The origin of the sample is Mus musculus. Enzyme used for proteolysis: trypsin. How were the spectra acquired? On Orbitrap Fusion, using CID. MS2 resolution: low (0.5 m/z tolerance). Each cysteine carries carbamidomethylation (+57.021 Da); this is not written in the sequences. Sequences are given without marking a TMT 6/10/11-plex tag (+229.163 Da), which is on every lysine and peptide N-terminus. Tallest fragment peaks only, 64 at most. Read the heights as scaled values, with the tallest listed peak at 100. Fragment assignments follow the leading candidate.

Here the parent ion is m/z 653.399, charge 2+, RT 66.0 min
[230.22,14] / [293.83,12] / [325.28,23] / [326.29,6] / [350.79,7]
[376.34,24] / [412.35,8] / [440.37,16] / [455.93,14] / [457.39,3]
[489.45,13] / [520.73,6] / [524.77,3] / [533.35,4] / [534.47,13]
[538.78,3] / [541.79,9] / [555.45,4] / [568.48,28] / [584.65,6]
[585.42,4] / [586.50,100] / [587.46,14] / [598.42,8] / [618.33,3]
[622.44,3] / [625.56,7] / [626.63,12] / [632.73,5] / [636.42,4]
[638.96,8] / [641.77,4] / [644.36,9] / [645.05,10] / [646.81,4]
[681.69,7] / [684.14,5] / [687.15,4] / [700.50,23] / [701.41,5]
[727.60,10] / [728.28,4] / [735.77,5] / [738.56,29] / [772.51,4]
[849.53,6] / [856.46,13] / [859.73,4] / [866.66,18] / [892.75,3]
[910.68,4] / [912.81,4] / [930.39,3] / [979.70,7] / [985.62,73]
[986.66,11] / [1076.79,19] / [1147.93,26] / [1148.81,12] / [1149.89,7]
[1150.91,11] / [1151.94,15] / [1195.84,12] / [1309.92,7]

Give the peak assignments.
y1 376.34, a2 412.35, b2 440.37, y3 534.47, b3 568.48, b4 625.56, precursor-H2O(2+) 644.36, y5 738.56, b5 772.51, y6-NH3 849.53, b6 859.73, y6 866.66, y7 979.70

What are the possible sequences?
PIQGFSAK [0.98]